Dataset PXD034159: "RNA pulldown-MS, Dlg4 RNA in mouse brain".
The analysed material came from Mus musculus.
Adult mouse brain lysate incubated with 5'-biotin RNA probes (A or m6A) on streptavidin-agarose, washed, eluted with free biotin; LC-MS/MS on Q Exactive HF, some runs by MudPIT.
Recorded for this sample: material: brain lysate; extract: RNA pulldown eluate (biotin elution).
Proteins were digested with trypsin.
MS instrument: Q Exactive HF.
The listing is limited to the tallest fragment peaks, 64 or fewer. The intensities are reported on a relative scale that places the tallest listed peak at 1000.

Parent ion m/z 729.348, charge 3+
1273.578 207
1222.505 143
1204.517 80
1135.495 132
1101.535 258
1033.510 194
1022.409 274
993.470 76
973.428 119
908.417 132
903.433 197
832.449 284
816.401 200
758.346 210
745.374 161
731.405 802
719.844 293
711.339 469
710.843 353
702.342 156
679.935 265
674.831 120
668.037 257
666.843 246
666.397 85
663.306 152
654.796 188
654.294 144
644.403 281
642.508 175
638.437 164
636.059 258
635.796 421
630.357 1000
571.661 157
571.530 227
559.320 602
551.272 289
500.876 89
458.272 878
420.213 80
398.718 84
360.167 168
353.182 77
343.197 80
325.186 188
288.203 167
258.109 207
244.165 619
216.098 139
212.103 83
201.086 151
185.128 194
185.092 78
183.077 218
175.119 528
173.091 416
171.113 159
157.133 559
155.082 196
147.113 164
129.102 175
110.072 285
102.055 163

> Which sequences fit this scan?
EAGLSQSHDDLSNTTATPSVR 99%

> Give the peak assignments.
{"a1": 102.06, "imm H": 110.07, "int GL": 171.11, "a2": 173.09, "y1": 175.12, "b2-H2O": 183.08, "int PS": 185.09, "b2": 201.09, "int SQ": 216.10, "b3": 258.11, "b4-H2O": 353.18, "y4": 458.27, "y5": 559.32, "y6": 630.36, "y7": 731.41, "y8": 832.45, "y17++": 908.42, "y19++": 993.47, "b10-H2O": 1022.41, "b11-H2O": 1135.50}

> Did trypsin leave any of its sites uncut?
There are none.

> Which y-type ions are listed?
y1, y4, y5, y6, y7, y8, y17 and y19.

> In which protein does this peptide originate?
Phospholipid transfer protein C2CD2L (C2cd2l, Q80X80), residues 656 to 676 (not unique: other genes encoding it, 1).

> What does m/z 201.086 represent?
At m/z 201.086: b2, corresponding to the first 2 residues (EA), charge 1+.